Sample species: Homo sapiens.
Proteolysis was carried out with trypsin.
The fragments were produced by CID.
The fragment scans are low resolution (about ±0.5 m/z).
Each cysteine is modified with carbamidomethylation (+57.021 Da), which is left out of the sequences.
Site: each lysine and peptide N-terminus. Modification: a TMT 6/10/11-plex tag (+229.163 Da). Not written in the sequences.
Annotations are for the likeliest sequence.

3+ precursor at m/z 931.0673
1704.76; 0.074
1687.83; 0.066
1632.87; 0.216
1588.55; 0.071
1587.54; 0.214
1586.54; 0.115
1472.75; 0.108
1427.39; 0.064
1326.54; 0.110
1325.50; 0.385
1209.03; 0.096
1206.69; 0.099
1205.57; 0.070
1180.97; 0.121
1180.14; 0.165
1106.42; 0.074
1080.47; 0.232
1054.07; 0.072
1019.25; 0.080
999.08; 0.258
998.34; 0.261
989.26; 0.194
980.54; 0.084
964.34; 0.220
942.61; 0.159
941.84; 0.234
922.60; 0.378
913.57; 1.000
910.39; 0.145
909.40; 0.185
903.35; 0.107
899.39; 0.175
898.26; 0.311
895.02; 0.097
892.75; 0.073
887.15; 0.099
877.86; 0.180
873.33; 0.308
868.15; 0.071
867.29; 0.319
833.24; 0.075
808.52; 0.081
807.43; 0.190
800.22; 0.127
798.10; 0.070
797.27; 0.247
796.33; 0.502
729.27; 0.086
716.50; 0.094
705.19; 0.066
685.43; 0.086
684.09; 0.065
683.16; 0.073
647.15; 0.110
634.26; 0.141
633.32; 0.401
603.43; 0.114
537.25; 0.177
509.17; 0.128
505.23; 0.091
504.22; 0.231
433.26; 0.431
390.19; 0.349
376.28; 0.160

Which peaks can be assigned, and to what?
796.33 (y5), 433.26 (y2), 633.32 (y4), 390.19 (b1), 998.34 (b14^2), 797.27 (y5 iso1), 941.84 (b13^2), 504.22 (y3), 989.26 (b14-H2O^2), 807.43 (b4), 909.40 (y6), 877.86 (y13-H2O^2), 1180.14 (b17^2), 376.28 (y1), 634.26 (y4 iso1), 1586.54 (b10), 603.43 (y9^2), 647.15 (b3), 887.15 (y13^2), 505.23 (y3 iso1), 980.54 (y7), 808.52 (b4 iso1), 1019.25 (b6), 833.24 (b11-H2O^2), 1106.42 (b7), 683.16 (y10^2), 1205.57 (y9)

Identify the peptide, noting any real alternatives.
- CPCCPDSCCCPQALYEAGK: 99%

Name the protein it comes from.
Immunoglobulin-like domain-containing receptor 2 (ILDR2, Q71H61), residues 222 to 240.

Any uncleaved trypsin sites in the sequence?
Zero missed sites.

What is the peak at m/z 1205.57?
Ion: y9. m/z: 1205.57. Corresponds to the last 9 residues (PQALYEAGK), charge 1+.